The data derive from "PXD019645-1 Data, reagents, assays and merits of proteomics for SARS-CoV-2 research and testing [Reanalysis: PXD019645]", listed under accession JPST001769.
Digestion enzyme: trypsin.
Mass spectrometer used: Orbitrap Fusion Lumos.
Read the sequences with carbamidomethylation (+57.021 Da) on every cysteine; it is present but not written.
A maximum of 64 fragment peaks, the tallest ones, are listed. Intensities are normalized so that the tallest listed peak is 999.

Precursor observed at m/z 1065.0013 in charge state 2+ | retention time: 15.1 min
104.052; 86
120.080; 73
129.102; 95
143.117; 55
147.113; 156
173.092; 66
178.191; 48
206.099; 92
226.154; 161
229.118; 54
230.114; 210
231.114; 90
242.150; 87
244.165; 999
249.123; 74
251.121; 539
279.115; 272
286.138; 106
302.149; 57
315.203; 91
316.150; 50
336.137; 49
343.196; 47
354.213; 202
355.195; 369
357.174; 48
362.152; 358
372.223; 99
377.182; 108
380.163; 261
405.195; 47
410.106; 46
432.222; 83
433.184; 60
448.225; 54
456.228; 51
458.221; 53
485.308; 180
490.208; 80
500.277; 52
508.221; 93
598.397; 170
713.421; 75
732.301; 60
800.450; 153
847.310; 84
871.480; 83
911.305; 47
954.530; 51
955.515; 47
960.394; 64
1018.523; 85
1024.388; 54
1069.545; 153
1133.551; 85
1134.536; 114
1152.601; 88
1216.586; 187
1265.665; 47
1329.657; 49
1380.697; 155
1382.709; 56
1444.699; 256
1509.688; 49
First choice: MFTAGIDLM(ox)DM(ox)ASDILQPK
Reliability: 99%
Precursor error: -0.5 ppm | Bond coverage: 13 of 18 | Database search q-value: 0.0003
Assigned peaks: 104.052 [imm M] | 120.080 [imm F] | 129.102 [y1-H2O+] | 147.113 [y1+] | 173.092 [int. TA] | 226.154 [y2-H2O+] | 229.118 [int. ID] | 230.114 [int. TAG] | 231.114 [int. FT-H2O] | 242.150 [int. LQ] | 244.165 [y2+] | 249.123 [int. FT] | 251.121 [a2+] | 279.115 [b2+] | 286.138 [int. GID] | 316.150 [int. SDI] | 343.196 [int. TAGI] | 354.213 [y3-H2O+] | 355.195 [y3-NH3+] | 357.174 [int. AGID] | 362.152 [b3-H2O+] | 372.223 [y3+] | 377.182 [int. FTAG] | 380.163 [b3+] | 410.106 [int. M(ox)DM(ox)] | 485.308 [y4+] | 490.208 [b5-H2O+] | 508.221 [b5+] | 598.397 [y5+] | 713.421 [y6+] | 800.450 [y7+] | 871.480 [y8+] | 954.530 [y9-CH4SO+] | 1018.523 [y9+] | 1069.545 [y10-CH4SO+] | 1133.551 [y10+] | 1216.586 [y11-CH4SO+] | 1444.699 [y13-CH4SO+]